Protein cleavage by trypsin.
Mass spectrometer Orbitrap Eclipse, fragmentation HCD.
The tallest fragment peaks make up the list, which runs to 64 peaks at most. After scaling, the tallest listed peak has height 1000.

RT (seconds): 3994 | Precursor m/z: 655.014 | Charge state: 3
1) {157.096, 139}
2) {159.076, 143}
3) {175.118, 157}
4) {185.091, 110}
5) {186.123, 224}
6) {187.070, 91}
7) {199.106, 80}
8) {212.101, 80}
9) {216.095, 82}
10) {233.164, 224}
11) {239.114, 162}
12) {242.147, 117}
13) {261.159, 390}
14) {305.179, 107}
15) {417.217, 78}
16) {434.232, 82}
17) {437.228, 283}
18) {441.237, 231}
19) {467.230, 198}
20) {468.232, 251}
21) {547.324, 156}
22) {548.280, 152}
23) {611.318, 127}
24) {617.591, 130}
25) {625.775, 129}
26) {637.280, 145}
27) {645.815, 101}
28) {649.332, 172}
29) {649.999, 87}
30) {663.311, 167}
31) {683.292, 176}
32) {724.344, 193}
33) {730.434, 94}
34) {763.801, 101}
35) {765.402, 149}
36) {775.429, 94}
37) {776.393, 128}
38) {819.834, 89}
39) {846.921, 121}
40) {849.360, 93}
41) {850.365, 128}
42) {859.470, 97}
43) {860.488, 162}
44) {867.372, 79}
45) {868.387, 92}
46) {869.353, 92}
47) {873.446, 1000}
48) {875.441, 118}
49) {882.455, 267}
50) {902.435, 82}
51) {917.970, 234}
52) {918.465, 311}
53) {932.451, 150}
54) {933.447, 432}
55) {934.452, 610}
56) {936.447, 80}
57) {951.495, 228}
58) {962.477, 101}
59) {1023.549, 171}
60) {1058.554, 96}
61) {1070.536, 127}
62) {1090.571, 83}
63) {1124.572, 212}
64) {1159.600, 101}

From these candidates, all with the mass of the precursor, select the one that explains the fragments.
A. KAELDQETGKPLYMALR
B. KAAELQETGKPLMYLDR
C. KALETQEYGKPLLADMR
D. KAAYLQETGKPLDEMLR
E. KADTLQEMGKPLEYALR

Answer: D (KAAYLQETGKPLDEMLR).

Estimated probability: 0.99
Peak identities: 873.446 (y7), 918.465 (y16 2+ 13C), 437.228 (y7 2+), 882.455 (y15 2+), 917.970 (y16 2+), 649.332 (precursor-NH3 3+), 663.311 (y5), 175.118 (y1), 547.324 (b5), 548.280 (y4), 765.402 (y13 2+), 776.393 (y6), 846.921 (y14 2+), 962.477 (b9), 1159.600 (y10), 1058.554 (y9), 1090.571 (b10), 434.232 (b4), 417.217 (b4-NH3)